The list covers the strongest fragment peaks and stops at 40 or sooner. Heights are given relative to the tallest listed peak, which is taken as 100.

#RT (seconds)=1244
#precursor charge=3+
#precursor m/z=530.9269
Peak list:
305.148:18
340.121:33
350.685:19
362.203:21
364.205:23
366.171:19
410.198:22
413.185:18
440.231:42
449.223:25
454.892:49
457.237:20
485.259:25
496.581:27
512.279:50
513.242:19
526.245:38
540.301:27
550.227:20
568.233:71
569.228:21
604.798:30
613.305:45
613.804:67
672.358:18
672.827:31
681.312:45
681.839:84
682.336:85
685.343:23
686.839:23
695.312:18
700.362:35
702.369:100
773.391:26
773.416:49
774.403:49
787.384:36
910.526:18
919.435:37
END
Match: DIHSDLHAYVQHR
ID confidence: very high
Monoisotopic mass: 1589.7699 Da
Precursor error: -6.9 ppm
Intensity explained: 59%
Backbone bonds with an ion: 7 of 12
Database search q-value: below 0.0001
Protein match: Protein TANC1 (TANC1, Q9C0D5)
Location: 655-667
Species: Homo sapiens
Residues whose order the peaks leave open: D1-I2, S4-D5, Y9-V10, Q11-R13
Peak identities:
  340.121 int(HSD)
  366.171 b3
  440.231 y3
  454.892 y11 3+
  512.279 y8 2+
  550.227 b5-H2O
  568.233 b5
  604.798 y10-NH3 2+
  613.305 y10 2+
  613.804 y10 2+ isotope
  672.827 y11-H2O 2+
  681.312 b6
  681.839 y11 2+
  682.336 y11 2+ isotope
  685.343 y5-NH3
  702.369 y5
  773.416 y6

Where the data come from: Organism of origin: Homo sapiens. Recorded for this sample: material: esophagogastric junction tissue. The peptides come from proteins digested with trypsin. Spectra were acquired on autoflex.